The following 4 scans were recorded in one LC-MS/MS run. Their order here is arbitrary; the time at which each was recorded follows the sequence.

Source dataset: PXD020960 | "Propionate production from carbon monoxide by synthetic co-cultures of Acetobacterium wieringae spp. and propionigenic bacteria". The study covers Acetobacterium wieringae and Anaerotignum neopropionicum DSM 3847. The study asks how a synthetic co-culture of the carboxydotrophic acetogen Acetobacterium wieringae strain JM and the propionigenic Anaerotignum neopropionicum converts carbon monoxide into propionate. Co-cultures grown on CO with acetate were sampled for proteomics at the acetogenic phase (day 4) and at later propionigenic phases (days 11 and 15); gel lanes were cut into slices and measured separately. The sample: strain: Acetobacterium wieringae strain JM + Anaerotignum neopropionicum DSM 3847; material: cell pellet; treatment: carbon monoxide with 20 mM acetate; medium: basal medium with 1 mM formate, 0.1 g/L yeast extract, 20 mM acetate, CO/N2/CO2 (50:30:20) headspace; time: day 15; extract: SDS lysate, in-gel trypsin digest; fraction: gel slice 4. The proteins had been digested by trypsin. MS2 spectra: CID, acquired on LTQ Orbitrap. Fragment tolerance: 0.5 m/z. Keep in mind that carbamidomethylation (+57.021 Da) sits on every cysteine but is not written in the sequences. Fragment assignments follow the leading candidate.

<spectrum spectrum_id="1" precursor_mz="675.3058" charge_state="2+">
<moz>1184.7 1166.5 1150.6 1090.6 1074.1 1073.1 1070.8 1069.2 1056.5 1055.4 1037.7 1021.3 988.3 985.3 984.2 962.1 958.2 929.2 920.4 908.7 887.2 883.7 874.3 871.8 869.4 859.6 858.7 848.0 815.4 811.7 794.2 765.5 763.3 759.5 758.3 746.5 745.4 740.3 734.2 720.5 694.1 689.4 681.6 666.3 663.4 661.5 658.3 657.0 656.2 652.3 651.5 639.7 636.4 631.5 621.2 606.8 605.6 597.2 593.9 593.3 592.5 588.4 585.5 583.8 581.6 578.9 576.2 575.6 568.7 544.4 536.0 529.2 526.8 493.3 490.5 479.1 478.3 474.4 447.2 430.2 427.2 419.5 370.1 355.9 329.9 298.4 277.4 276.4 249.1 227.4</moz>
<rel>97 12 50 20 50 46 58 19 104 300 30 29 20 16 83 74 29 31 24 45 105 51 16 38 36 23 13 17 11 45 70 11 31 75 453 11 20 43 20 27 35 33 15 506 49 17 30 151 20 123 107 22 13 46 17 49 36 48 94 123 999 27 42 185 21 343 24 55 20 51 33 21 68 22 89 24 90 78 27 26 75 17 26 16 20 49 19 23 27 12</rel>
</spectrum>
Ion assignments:
663.4: y6
593.9: y11²⁺
529.2: b4
758.3: b7
984.2: b9
1055.4: b10
1184.7: b11
740.3: b7-H2O
583.8: b11-H2O²⁺
249.1: a2
592.5: y5 or b11²⁺
666.3: prec-H2O²⁺
759.5: b7 13C
985.3: b9 13C
1056.5: b10 13C
Peptide: YLDHTGAPEAEF
Reliability: almost certain, 99%
Eluted at 29.0 min

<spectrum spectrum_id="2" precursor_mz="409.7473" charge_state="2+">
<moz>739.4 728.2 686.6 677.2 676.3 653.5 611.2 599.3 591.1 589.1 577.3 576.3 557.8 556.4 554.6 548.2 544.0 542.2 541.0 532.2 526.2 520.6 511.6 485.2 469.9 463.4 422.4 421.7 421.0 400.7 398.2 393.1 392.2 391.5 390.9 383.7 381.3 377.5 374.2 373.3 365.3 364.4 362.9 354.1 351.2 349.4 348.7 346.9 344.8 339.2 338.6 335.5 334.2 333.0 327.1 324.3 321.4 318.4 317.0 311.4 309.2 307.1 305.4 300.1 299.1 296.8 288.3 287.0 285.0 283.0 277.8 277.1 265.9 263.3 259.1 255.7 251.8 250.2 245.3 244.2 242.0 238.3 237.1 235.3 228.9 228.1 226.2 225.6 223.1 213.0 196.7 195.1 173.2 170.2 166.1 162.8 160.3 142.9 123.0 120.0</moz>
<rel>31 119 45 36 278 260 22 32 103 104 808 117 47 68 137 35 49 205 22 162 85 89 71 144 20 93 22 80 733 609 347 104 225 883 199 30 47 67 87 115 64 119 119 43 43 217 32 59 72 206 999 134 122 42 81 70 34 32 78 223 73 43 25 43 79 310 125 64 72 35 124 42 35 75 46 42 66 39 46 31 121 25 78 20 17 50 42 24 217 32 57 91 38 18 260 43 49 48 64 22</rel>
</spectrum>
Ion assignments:
166.1: y1
421.0: y3
577.3: y5
676.3: y6
338.6: y6²⁺
242.0: b3
299.1: b4
398.2: b5
653.5: b7
400.7: prec-H2O²⁺
120.0: immonium F
677.2: y6 13C
Peptide: AAVGVVRF
Reliability: almost certain, 99%
Eluted at 31.3 min

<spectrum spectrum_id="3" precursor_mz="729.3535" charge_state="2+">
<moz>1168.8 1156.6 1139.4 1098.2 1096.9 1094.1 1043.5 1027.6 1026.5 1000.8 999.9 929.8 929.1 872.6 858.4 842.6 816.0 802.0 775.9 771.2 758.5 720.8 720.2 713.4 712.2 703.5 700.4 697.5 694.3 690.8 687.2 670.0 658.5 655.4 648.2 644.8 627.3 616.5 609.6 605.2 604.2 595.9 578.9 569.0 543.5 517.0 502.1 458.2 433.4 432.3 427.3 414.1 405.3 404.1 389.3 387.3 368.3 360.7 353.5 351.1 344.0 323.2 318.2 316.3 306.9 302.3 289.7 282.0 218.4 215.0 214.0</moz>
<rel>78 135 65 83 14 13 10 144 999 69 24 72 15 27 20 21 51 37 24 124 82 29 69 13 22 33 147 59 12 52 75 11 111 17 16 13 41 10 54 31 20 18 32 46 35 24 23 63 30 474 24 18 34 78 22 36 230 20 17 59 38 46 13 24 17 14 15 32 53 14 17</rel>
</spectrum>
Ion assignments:
458.2: y3
700.4: y5
771.2: y6
842.6: y7
1026.5: y9
1168.8: y11
658.5: y12²⁺
432.3: b5
687.2: b8
758.5: b9
872.6: b10
1156.6: b12
1139.4: b12-NH3
433.4: b5 13C
1027.6: y9 13C
Peptide: AAM(ox)AAPSAANQRPW
Reliability: almost certain, 99%
Eluted at 23.2 min

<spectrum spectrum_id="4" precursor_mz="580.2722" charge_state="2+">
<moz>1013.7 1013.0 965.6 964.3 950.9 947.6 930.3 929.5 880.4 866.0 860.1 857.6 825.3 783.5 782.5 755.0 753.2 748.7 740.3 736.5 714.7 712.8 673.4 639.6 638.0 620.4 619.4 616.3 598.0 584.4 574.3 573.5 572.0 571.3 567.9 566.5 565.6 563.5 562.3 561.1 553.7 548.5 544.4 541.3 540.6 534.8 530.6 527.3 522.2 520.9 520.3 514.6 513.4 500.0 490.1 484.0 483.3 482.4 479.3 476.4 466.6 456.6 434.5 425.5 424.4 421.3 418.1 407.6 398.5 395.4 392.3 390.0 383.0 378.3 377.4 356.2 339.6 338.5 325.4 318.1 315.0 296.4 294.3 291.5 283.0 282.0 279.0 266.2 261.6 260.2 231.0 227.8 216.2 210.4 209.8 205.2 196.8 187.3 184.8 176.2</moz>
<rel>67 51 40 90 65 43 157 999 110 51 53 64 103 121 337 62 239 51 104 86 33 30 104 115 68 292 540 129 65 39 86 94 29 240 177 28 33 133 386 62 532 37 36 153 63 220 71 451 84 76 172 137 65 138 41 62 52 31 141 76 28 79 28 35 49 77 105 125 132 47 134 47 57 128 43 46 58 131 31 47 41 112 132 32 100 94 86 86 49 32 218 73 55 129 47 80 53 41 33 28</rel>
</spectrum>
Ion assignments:
260.2: y2
522.2: y4
619.4: y5
782.5: y6
929.5: y7
231.0: b2
541.3: b4
753.2: b6
571.3: prec-H2O²⁺
620.4: y5 13C
783.5: y6 13C
930.3: y7 13C
Peptide: TEM(ox)YPDFLK
Reliability: almost certain, 99%
Eluted at 33.8 min